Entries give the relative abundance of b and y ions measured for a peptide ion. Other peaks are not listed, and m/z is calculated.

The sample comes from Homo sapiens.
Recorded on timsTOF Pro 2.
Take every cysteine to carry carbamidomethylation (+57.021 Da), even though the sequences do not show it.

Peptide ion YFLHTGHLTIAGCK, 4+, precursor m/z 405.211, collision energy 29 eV
364.165 100 y3
435.202 64 y4
592.317 42 b10++
649.334 72 y6
719.351 8 b6
762.418 43 y7
956.498 34 y9

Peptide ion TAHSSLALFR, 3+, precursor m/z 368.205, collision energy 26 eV
310.151 35 b3
322.187 30 y2
397.183 18 b4
435.271 100 y3
465.761 25 y8++
484.215 19 b5
501.280 17 y9++
506.309 68 y4
597.299 47 b6
619.393 24 y5
668.336 42 b7
706.425 28 y6
793.457 25 y7

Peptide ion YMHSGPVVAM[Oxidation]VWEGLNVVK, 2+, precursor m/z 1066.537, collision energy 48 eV
345.250 100 y3
432.170 87 b3
459.293 54 y4
519.202 83 b4
576.224 45 b5
629.398 53 y6
673.276 67 b6
758.441 77 y7
772.345 62 b7
871.413 71 b8
942.450 86 b9
944.520 52 y8
1043.588 30 y9
1089.486 57 b10
1190.624 38 y10
1261.661 51 y11
1374.633 17 b12
1556.850 22 y14
1560.697 51 b14